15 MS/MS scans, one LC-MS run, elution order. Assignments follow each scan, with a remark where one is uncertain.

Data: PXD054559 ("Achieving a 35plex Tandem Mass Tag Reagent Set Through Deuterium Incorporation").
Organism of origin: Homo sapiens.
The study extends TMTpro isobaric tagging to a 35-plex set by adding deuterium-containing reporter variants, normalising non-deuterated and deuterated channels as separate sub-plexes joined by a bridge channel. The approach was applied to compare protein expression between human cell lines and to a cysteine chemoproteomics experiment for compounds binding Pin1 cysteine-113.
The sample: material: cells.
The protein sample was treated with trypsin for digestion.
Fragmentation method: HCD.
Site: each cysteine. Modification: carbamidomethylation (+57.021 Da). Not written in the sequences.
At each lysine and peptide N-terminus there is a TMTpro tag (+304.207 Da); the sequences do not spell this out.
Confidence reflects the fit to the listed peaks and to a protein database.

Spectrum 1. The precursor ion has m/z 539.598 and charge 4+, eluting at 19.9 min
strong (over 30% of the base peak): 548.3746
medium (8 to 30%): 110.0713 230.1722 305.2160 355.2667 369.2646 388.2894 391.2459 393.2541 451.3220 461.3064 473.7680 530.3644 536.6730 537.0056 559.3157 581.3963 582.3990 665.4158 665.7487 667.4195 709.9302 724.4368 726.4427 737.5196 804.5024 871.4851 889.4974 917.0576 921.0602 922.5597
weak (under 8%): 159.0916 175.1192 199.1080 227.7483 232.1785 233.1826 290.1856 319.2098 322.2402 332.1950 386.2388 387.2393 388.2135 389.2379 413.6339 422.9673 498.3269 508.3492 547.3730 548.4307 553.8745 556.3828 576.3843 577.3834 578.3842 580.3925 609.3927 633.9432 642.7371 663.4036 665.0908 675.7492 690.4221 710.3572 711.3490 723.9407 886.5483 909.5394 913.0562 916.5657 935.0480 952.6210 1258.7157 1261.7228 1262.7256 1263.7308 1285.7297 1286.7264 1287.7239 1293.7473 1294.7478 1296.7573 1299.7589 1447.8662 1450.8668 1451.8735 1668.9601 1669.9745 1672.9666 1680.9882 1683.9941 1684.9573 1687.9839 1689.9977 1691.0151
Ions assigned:
ion	m/z
y1 +K	451.3220
y2 +P	548.3746
y3 +D	663.4036
y5 +PE	889.4974
y7^2 +PK	709.9302
b1 +K	737.5196
b1^2	369.2646
b3^2 +PK	633.9432
b3^3	422.9673
b5^3 +PE	498.3269
b6^2 +D	804.5024
b6^3	536.6730
y2-H2O	530.3644
y4-NH3^2	388.2135
y5-H2O	871.4851
cleaved tag	305.2160
b6^3 13C	537.0056
Leading candidate: KPKPEDPK [90%]

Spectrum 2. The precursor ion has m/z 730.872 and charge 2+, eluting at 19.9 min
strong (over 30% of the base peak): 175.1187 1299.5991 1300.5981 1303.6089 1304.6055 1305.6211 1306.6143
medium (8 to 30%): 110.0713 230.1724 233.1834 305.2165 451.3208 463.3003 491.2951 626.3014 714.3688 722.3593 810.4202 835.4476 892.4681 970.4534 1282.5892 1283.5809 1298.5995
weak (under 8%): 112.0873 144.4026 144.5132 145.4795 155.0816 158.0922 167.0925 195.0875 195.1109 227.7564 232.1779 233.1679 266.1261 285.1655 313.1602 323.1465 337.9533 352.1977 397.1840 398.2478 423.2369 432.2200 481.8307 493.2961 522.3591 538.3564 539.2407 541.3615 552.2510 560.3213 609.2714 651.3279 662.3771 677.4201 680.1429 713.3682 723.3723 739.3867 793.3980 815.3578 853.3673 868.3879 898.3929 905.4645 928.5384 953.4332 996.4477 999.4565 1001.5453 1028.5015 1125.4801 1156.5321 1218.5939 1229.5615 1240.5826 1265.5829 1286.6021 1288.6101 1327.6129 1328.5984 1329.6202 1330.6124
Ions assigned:
ion	m/z
y1 +R	175.1187
y3 +QE	432.2200
y5 +GH	626.3014
y6 +I	739.3867
y7 +A	810.4202
y8 +C	970.4534
b1 +W	491.2951
b2 +C	651.3279
b3 +A	722.3593
b4 +I	835.4476
b5 +G	892.4681
y1-NH3	158.0922
y4-NH3	552.2510
y5-NH3	609.2714
y7-NH3	793.3980
y8-NH3	953.4332
a1	463.3003
int(GHQ)	323.1465
immonium H	110.0713
immonium R-NH3	112.0873
cleaved tag	305.2165
Leading candidate: WCAIGHQER [99%]

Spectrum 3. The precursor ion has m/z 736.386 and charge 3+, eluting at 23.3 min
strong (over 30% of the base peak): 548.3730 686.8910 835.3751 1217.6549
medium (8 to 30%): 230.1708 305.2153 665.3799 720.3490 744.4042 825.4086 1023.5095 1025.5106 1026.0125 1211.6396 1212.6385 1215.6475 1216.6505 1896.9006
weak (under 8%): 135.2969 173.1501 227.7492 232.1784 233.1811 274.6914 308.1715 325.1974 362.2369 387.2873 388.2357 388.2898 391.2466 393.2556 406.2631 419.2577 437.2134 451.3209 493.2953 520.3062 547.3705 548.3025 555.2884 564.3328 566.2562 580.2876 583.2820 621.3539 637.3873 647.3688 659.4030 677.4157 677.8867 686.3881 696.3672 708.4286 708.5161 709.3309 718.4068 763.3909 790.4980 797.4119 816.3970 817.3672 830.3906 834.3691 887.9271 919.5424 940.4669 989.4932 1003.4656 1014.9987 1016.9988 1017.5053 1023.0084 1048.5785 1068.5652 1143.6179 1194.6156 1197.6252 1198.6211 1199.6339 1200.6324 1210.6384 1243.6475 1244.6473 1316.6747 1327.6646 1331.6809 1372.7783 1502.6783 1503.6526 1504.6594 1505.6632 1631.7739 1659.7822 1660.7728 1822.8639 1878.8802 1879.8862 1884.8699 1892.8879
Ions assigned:
ion	m/z
y1 +K	451.3209
y2 +P	548.3730
y2^2	274.6914
y3 +E	677.4157
y4 +L	790.4980
y5 +E	919.5424
y6 +E	1048.5785
y9 +PAR	1372.7783
y9^2	686.8910
y10^2 +D	744.4042
b1 +G	362.2369
b2 +G	419.2577
b3 +E	548.3025
b5 +GD	720.3490
b6 +D	835.3751
b8 +PA	1003.4656
b9^2 +R	580.2876
b11^2 +EE	709.3309
b13 +LE	1659.7822
b13^2	830.3906
y3-H2O	659.4030
y9-H2O^2	677.8867
b6-H2O	817.3672
a3	520.3062
a13	1631.7739
int(PAR)	325.1974
int(PAREE)	583.2820
int(PAREEL)	696.3672
cleaved tag	305.2153
b13 13C	1660.7728
Leading candidate: GGEGDDPAREELEPK [99%]

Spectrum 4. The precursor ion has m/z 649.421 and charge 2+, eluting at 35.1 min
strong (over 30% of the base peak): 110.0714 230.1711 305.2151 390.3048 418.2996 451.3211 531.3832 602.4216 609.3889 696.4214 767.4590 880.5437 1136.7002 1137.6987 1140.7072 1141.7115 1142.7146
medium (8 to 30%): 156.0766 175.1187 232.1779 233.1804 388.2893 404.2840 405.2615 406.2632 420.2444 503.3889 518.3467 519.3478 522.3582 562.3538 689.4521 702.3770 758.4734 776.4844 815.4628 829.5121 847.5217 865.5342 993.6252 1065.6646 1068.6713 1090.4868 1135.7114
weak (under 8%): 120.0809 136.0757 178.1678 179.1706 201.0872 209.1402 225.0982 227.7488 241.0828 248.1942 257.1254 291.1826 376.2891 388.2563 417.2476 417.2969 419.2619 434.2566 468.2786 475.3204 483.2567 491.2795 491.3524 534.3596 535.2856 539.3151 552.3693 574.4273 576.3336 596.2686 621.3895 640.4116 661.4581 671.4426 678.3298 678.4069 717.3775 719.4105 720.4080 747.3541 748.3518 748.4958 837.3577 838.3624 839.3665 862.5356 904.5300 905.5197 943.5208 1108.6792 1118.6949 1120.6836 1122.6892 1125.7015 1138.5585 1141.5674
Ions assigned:
ion	m/z
y1 +K	451.3211
y2 +A	522.3582
y3 +S	609.3889
y4 +S	696.4214
y5 +A	767.4590
y6 +L	880.5437
b1 +L	418.2996
b2 +L	531.3832
b3 +A	602.4216
b4 +S	689.4521
b5 +S	776.4844
b6 +A	847.5217
y4-H2O	678.4069
y6-H2O	862.5356
b4-H2O	671.4426
b5-H2O	758.4734
b6-H2O	829.5121
a1	390.3048
a2	503.3889
a3	574.4273
a4	661.4581
precursor-H2O^2	640.4116
cleaved tag	305.2151
Leading candidate: LLASSAK [99%]

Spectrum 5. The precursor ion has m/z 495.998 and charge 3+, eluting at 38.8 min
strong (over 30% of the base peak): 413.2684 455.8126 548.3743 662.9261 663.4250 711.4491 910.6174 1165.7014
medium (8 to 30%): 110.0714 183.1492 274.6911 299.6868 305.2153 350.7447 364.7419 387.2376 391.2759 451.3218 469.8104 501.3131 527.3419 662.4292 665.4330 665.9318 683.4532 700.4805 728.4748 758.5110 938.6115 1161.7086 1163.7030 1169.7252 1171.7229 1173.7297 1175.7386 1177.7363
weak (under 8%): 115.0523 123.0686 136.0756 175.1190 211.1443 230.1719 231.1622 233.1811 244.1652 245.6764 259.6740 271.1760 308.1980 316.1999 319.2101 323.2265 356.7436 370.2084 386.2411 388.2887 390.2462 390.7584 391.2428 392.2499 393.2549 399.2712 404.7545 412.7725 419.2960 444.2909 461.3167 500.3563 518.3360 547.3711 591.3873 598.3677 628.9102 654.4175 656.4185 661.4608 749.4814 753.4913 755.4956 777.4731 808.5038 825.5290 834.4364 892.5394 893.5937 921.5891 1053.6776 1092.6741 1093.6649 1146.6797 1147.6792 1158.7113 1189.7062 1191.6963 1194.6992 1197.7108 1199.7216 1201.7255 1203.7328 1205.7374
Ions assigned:
ion	m/z
y1 +K	451.3218
y2 +P	548.3743
y2^2	274.6911
y3 +I	661.4608
y4 +P	758.5110
b1 +R	461.3167
b1^2	231.1622
b2 +G	518.3360
b2^2	259.6740
b3^2 +P	308.1980
b4 +L	728.4748
b4^2	364.7419
b5 +P	825.5290
b5^2	413.2684
b6 +I	938.6115
b6^2	469.8104
b2-NH3	501.3131
b3-NH3	598.3677
b3-NH3^2	299.6868
b4-NH3	711.4491
b5-NH3	808.5038
b5-NH3^2	404.7545
b6-NH3	921.5891
a4	700.4805
a6	910.6174
cleaved tag	305.2153
Leading candidate: RGPLPIPK [99%]

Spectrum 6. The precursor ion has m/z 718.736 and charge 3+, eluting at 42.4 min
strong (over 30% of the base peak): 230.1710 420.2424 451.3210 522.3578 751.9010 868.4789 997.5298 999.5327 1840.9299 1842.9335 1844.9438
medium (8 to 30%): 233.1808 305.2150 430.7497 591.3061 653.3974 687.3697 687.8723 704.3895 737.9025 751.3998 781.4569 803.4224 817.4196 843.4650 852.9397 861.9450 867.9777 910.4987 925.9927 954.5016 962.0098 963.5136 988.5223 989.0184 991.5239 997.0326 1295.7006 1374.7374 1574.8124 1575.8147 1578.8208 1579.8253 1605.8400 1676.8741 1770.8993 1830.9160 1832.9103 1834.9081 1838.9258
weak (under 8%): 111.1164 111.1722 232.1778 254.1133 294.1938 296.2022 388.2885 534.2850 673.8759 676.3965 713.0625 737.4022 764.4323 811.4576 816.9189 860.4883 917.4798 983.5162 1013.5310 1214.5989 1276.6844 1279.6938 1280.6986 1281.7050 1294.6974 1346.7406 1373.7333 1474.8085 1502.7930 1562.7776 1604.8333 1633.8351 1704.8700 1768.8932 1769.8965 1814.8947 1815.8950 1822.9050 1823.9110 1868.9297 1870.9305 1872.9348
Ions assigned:
ion	m/z
y1 +K	451.3210
y2 +A	522.3578
y3 +M	653.3974
y4 +Q	781.4569
y5 +E	910.4987
y9	1294.6974
y13^2	867.9777
b1 +D	420.2424
b2 +N	534.2850
b3 +G	591.3061
b4 +I	704.3895
b5 +R	860.4883
b5^2	430.7497
b10	1373.7333
b10^2	687.3697
b11^2 +Q	751.3998
b12^2 +M	816.9189
y4-NH3	764.4323
y9-H2O	1276.6844
b5-NH3	843.4650
a4	676.3965
precursor-NH3^3	713.0625
cleaved tag	305.2150
b11^2 13C	751.9010
Leading candidate: DNGIRPSSLEQMAK [99%]

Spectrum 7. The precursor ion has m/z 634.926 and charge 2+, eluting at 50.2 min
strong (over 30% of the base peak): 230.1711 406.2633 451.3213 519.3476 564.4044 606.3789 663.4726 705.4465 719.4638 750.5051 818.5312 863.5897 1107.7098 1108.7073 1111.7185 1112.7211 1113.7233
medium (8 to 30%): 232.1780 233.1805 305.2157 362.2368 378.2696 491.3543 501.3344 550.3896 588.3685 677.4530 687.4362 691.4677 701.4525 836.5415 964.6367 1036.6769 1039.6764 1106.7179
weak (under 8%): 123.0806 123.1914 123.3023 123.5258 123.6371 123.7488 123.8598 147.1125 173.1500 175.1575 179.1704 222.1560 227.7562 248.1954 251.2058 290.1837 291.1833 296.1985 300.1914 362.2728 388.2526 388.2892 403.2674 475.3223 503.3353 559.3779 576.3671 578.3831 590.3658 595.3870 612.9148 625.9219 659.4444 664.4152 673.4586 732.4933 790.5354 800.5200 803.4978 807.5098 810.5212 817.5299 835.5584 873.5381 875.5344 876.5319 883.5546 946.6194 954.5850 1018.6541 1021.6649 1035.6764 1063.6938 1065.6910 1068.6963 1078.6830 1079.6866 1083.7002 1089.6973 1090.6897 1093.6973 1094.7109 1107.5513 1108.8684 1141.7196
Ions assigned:
ion	m/z
y6	750.5051
y7 +L	863.5897
b1 +T	406.2633
b2 +L	519.3476
b7	1094.7109
b2-H2O	501.3344
a1	378.2696
a2	491.3543
precursor-H2O^2	625.9219
cleaved tag	305.2157
Leading candidate: TLVLHLLR [70%]

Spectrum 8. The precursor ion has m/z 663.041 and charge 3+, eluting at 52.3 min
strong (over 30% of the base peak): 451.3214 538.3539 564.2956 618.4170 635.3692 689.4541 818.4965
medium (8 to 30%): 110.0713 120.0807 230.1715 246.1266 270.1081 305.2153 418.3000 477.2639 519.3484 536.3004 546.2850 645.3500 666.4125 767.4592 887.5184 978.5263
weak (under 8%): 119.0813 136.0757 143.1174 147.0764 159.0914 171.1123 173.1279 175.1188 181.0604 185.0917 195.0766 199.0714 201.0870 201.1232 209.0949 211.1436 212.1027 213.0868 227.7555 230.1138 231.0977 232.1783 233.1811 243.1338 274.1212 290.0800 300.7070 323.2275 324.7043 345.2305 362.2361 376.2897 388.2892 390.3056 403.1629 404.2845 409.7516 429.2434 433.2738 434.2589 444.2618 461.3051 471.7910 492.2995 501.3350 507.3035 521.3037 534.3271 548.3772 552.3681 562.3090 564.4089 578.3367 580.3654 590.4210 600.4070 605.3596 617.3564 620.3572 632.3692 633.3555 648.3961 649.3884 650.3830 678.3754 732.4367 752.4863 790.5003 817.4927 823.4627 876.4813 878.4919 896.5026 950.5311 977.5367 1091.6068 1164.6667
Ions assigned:
ion	m/z
y1 +K	451.3214
y2 +S	538.3539
y3 +Q	666.4125
y4 +T	767.4592
y5 +E	896.5026
b1 +I	418.3000
b2 +T	519.3484
b3 +V	618.4170
b4 +A	689.4541
b5 +E	818.4965
b6 +C	978.5263
b7 +I	1091.6068
y3-H2O	648.3961
y3-NH3	649.3884
y3-H2O^2	324.7043
y5-H2O	878.4919
b2-H2O	501.3350
b3-H2O	600.4070
a1	390.3056
a3	590.4210
a5	790.5003
a6	950.5311
int(ECI)	403.1629
cleaved tag	305.2153
Leading candidate: ITVAECIETQSK [99%]

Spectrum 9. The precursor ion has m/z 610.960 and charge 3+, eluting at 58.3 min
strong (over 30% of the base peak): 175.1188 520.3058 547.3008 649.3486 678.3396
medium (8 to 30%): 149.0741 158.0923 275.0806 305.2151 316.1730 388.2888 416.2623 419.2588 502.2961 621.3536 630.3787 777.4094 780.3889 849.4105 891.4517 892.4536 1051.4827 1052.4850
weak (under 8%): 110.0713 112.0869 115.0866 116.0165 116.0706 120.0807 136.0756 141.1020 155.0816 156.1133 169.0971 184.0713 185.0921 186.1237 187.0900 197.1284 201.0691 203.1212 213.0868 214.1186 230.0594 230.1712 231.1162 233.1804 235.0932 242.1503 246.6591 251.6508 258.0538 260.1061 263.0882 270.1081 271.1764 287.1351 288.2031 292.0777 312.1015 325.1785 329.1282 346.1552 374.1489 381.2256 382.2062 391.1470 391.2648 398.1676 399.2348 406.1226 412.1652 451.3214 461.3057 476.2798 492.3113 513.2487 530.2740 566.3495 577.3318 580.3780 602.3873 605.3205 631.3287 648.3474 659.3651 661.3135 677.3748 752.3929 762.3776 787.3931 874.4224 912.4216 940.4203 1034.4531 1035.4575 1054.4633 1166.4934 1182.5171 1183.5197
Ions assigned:
ion	m/z
y1 +R	175.1188
y2 +L	288.2031
y3 +Q	416.2623
y4 +M	547.3008
y5 +M	678.3396
y6 +V	777.4094
y7 +N	891.4517
y8 +C	1051.4827
y9 +M	1182.5171
b1 +N	419.2588
b2 +T	520.3058
b3 +E	649.3486
b4 +M	780.3889
b5 +C	940.4203
b6 +N	1054.4633
y1-NH3	158.0923
y2-NH3	271.1764
y3-NH3	399.2348
y4-NH3	530.2740
y5-NH3	661.3135
y7-NH3	874.4224
y8-NH3	1034.4531
b2-H2O	502.2961
b4-H2O	762.3776
a1	391.2648
a2	492.3113
a3	621.3536
a4	752.3929
a5	912.4216
int(NV-CO)	186.1237
int(VM-CO)	203.1212
int(NV)	214.1186
int(VM)	231.1162
int(MM-CO)	235.0932
int(QL)	242.1503
int(MQ)	260.1061
int(MM)	263.0882
int(CN)	275.0806
int(MC)	292.0777
int(CNV)	374.1489
int(MMQ)	391.1470
int(MCN)	406.1226
immonium R-NH3	112.0869
cleaved tag	305.2151
y8-NH3 13C	1035.4575
Leading candidate: NTEMCNVMMQLR [99%]

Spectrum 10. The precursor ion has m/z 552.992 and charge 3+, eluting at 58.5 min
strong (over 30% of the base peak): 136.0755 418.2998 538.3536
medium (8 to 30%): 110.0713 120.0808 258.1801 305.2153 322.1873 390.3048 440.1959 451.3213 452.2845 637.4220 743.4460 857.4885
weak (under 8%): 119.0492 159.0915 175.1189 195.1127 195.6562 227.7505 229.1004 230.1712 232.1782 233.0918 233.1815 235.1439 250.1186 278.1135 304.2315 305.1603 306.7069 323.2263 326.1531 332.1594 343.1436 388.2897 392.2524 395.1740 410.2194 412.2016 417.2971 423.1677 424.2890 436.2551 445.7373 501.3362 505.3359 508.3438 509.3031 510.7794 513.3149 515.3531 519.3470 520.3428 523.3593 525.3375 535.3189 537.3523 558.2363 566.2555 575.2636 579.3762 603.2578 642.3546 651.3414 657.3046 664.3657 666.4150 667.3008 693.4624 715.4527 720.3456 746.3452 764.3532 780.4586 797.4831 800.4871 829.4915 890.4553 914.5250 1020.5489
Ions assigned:
ion	m/z
y1 +K	451.3213
y2 +S	538.3536
y3 +V	637.4220
y4 +Y	800.4871
y5 +N	914.5250
b1 +I	418.2998
b2 +P	515.3531
b4 +PM	743.4460
b5 +N	857.4885
b6 +Y	1020.5489
y2-H2O	520.3428
a1	390.3048
a4	715.4527
a5	829.4915
int(PP)	195.1127
int(PM)	229.1004
int(NY-CO)	250.1186
int(NY)	278.1135
int(PPM)	326.1531
int(PMN)	343.1436
int(PPMN)	440.1959
int(PPMNY)	603.2578
immonium Y	136.0755
cleaved tag	305.2153
Leading candidate: IPPMNYVSK [99%]

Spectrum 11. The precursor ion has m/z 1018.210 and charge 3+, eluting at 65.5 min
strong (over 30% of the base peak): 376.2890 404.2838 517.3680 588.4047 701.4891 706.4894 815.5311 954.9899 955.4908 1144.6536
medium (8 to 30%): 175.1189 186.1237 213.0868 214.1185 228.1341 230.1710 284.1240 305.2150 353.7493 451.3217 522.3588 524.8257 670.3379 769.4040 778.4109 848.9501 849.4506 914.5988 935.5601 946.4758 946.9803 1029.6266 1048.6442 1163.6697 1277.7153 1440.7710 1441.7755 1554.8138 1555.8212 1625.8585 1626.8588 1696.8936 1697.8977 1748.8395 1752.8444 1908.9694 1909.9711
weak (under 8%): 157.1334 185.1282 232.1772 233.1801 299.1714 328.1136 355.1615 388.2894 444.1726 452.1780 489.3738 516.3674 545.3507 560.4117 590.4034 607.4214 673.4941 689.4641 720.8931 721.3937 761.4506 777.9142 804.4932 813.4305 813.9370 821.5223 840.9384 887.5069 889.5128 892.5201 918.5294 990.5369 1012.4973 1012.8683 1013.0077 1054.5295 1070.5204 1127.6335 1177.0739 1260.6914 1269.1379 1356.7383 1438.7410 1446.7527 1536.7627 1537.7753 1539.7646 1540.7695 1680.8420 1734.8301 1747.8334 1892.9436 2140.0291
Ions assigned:
ion	m/z
y1 +R	175.1189
y2 +K	607.4214
y3 +V	706.4894
y3^2	353.7493
y4 +D	821.5223
y5 +N	935.5601
y6 +I	1048.6442
y6^2	524.8257
y7 +D	1163.6697
y8 +N	1277.7153
y9 +Y	1440.7710
y9^2	720.8931
y10 +N	1554.8138
y10^2	777.9142
y11 +A	1625.8585
y11^2	813.4305
y12 +A	1696.8936
y12^2	848.9501
y14 +PD	1908.9694
y14^2	954.9899
y15^2 +D	1012.4973
b1 +V	404.2838
b2 +I	517.3680
b3 +A	588.4047
b4 +I	701.4891
b5 +N	815.5311
b6 +V	914.5988
b7 +D	1029.6266
b8 +D	1144.6536
b10 +PD	1356.7383
y3-NH3	689.4641
y4-NH3	804.4932
y5-NH3	918.5294
y8-NH3	1260.6914
y10-NH3^2	769.4040
y14-NH3^2	946.4758
b8-NH3	1127.6335
a1	376.2890
a2	489.3738
a3	560.4117
a4	673.4941
int(IA-CO)	157.1334
int(IA)	185.1282
int(NV-CO)	186.1237
int(DP)	213.0868
int(NV)	214.1185
int(IN)	228.1341
int(PDA)	284.1240
int(AIN)	299.1714
int(DDP)	328.1136
int(PDAA)	355.1615
int(NVDD)	444.1726
int(NDVK)	761.4506
cleaved tag	305.2150
y9^2 13C	721.3937
y11^2 13C	813.9370
y12^2 13C	849.4506
y14-NH3^2 13C	946.9803
y14^2 13C	955.4908
y15^2 13C	1013.0077
y9 13C	1441.7755
y10 13C	1555.8212
y11 13C	1626.8588
y12 13C	1697.8977
y14 13C	1909.9711
Leading candidate: VIAINVDDPDAANYNDINDVKR [99%]

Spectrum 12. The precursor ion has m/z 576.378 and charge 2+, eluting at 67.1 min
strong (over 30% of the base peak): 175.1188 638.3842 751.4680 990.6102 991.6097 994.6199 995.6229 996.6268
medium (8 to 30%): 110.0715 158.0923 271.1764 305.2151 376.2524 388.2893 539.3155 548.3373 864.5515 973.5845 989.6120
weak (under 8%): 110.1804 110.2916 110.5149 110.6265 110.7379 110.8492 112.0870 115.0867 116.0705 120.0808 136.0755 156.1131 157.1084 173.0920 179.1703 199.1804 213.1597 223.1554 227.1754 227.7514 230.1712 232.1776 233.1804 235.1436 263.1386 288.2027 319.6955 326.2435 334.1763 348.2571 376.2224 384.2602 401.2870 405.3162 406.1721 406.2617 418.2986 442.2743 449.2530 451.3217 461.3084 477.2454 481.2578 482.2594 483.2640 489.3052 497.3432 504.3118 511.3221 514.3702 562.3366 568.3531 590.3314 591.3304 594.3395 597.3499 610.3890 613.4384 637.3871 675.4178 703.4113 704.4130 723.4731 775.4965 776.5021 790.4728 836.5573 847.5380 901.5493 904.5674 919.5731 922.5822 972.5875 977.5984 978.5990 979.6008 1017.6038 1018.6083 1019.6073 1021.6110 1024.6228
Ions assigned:
ion	m/z
y1 +R	175.1188
y2 +L	288.2027
y3 +L	401.2870
y4 +L	514.3702
y5 +V	613.4384
y6 +Y	776.5021
b1 +A	376.2524
b2 +Y	539.3155
b3 +V	638.3842
b4 +L	751.4680
b5 +L	864.5515
y1-H2O	157.1084
y1-NH3	158.0923
y2-NH3	271.1764
y3-NH3	384.2602
y4-NH3	497.3432
a1	348.2571
a2	511.3221
a3	610.3890
a4	723.4731
a5	836.5573
int(VLL)	326.2435
int(YVL)	376.2224
int(YVLL)	489.3052
immonium R-NH3	112.0870
immonium Y	136.0755
cleaved tag	305.2151
Leading candidate: AYVLLLR [99%]

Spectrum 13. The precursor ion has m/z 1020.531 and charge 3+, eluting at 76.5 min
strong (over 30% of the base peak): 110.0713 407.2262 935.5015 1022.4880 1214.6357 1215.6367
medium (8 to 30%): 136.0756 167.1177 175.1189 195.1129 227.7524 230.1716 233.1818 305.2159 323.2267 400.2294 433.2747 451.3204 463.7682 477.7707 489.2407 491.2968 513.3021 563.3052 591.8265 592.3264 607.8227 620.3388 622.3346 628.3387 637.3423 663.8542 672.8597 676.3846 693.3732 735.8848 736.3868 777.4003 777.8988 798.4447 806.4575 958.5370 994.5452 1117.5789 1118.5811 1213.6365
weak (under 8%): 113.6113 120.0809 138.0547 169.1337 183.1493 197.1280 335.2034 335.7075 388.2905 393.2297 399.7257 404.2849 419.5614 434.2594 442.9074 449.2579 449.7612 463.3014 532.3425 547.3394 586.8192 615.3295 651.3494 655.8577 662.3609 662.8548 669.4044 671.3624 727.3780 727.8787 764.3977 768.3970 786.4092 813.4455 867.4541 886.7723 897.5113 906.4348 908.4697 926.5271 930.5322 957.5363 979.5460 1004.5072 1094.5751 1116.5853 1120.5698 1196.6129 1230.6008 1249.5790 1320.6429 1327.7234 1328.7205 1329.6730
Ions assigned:
ion	m/z
y1 +R	175.1189
y10	1116.5853
y11 +P	1213.6365
b1 +Q	433.2747
b2 +V	532.3425
b3 +H	669.4044
b3^2	335.2034
b4 +E	798.4447
b4^2	399.7257
b5 +V	897.5113
b5^2	449.2579
b6^2 +G	477.7707
b8^2 +LD	591.8265
b9^2 +G	620.3388
y11-NH3	1196.6129
y13-H2O^2	736.3868
b12-NH3^2	777.4003
immonium H	110.0713
immonium Y	136.0756
cleaved tag	305.2159
b8^2 13C	592.3264
b12-NH3^2 13C	777.8988
Leading candidate: QVHEVGLDGTETYLPPLSMSQNLAR [99%]

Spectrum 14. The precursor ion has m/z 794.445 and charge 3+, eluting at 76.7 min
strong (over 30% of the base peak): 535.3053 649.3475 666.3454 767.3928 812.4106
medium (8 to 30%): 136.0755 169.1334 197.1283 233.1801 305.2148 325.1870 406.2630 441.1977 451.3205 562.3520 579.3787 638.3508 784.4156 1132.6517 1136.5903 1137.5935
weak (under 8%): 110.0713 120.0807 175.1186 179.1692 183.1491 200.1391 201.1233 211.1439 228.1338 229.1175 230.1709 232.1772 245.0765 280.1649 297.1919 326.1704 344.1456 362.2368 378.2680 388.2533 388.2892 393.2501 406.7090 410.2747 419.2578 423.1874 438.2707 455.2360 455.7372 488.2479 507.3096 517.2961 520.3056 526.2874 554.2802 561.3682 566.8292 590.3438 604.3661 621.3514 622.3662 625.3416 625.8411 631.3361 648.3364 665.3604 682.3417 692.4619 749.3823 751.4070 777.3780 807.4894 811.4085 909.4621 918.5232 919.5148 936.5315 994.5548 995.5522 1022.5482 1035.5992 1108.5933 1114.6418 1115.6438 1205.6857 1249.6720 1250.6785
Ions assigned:
ion	m/z
y1 +K	451.3205
y2 +Q	579.3787
y3 +I	692.4619
y4 +D	807.4894
y5 +E	936.5315
y6 +V	1035.5992
y7 +P	1132.6517
y7^2	566.8292
b1 +N	419.2578
b2 +T	520.3056
b3 +E	649.3475
b4 +Y	812.4106
b5 +P	909.4621
b6 +L	1022.5482
b7 +N	1136.5903
b8 +L	1249.6720
y2-H2O	561.3682
y2-NH3	562.3520
y5-H2O	918.5232
y7-H2O	1114.6418
b3-H2O	631.3361
a3	621.3514
a4	784.4156
a6	994.5548
a7	1108.5933
int(PLN)	325.1870
int(PVE)	326.1704
int(VED)	344.1456
int(PLNL)	438.2707
int(PVED)	441.1977
int(YPLN)	488.2479
int(PVEDI)	554.2802
int(PVEDIQ)	682.3417
immonium Y	136.0755
cleaved tag	305.2148
a6 13C	995.5522
b7 13C	1137.5935
b8 13C	1250.6785
Leading candidate: NTEYPLNLPVEDIQK [99%]

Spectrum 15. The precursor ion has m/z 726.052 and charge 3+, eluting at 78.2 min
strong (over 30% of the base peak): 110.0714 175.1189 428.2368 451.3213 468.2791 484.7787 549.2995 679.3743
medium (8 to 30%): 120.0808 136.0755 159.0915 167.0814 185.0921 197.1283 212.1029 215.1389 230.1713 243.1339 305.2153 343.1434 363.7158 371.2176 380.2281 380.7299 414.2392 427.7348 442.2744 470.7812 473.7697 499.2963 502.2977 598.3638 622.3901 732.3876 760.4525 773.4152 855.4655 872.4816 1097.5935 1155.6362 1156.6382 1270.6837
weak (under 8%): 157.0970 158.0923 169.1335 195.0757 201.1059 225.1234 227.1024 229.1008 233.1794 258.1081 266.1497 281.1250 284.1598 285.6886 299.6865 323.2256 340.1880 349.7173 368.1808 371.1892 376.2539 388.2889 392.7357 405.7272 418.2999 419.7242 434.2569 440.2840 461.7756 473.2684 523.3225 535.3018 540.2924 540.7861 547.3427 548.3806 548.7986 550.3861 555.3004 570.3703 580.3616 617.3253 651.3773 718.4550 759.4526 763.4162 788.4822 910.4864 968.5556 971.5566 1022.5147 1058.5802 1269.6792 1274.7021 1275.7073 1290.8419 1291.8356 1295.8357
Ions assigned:
ion	m/z
y1 +R	175.1189
y4 +VLD	502.2977
y5 +D	617.3253
y7 +GV	773.4152
y8 +V	872.4816
y9 +V	971.5566
y10 +S	1058.5802
y11 +P	1155.6362
y12 +N	1269.6792
b1 +Y	468.2791
b3 +PN	679.3743
y1-NH3	158.0923
y8-NH3^2	428.2368
a1	440.2840
a3	651.3773
int(PSV-H2O)	266.1497
int(PSV)	284.1598
int(NPM)	343.1434
int(VGVD)	371.1892
immonium Y	136.0755
cleaved tag	305.2153
Leading candidate: YPNPMNPSVVGVDVLDR [99%]